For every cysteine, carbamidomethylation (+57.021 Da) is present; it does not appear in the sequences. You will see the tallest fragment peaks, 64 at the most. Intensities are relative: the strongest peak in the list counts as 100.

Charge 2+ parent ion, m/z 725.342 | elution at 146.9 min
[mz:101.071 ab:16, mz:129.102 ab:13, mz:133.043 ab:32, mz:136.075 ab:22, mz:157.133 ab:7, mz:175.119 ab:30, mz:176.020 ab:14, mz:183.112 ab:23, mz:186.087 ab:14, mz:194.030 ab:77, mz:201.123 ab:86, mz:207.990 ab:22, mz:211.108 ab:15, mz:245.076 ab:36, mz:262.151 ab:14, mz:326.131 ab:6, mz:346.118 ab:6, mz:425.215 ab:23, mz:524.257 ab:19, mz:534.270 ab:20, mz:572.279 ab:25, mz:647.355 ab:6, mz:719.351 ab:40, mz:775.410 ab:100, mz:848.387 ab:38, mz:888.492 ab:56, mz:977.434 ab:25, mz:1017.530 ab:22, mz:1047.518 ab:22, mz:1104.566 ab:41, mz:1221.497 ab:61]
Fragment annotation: 175.119 = y1 +R, 534.270 = y4 +MVE, 647.355 = y5 +L, 775.410 = y7 +GA, 888.492 = y8 +L, 1017.530 = y9 +E, 1104.566 = y10 +S, 186.087 = b2 +AN, 346.118 = b3 +C, 133.043 = imm. C(cam)
Top candidate: ANCSELGALMVER (prob. 99%)
Mods: only the fixed ones
Formula: C58H100N18O21S2
Calculated monoisotopic mass: 1448.6752 Da
Cleavages seen: 8 of 12
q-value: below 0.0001
Source protein: Peptide synthetase (PP_5609, A0A140FWG1)
Precursor neutral mass: 1448.669 Da
Order taken from the database: A1-N2, G7-A8, M10-E12
Probably co-isolated: EVDEEEFFYSR, 2+, precursor 725.31. Ions: 262.151 = y2, 425.215 = y3, 572.279 = y4, 719.351 = y5, 848.387 = y6, 977.434 = y7, 1221.497 = y9

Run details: Biological source: Pseudomonas putida KT2440. Experimental condition: strain: PaW85 (KT2440 isogenic); material: whole cells; genotype: wild type; medium: M9 glucose + casamino acids; time: mid-log phase. Peptides were generated by digestion with trypsin. Instrument: LTQ Orbitrap XL.